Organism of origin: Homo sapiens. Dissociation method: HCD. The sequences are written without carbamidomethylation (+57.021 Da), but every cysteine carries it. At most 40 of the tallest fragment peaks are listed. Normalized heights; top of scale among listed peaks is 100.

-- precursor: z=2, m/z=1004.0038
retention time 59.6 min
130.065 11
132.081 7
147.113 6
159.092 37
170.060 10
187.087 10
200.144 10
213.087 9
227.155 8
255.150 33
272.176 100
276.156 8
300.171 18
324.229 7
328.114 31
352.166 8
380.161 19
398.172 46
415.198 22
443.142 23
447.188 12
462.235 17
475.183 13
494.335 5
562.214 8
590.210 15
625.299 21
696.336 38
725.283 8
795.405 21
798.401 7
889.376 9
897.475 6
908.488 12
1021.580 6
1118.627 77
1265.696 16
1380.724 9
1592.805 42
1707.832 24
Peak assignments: 147.113 is y1; 159.092 is imm(W); 213.087 is internal DP; 272.176 is a2; 276.156 is y2; 300.171 is b2; 324.229 is internal PLL; 328.114 is internal DPD; 415.198 is b3; 443.142 is internal DPDD; 462.235 is y3; 475.183 is internal PDDF; 494.335 is internal PLLVA; 625.299 is y4; 696.336 is y5; 795.405 is y6; 889.376 is b7; 908.488 is y7; 1021.580 is y8; 1118.627 is y9; 1265.696 is y10; 1380.724 is y11; 1592.805 is y13; 1707.832 is y14
Candidates, best first:
1. WIDPDDFPLLVAYWEK (firm, 99%)
PTMs: none
Elemental formula: C99H135N19O26
Explained intensity: 72%
Measured neutral mass: 2005.993 Da
Residues whose order the peaks leave open: W1-I2, P4-D5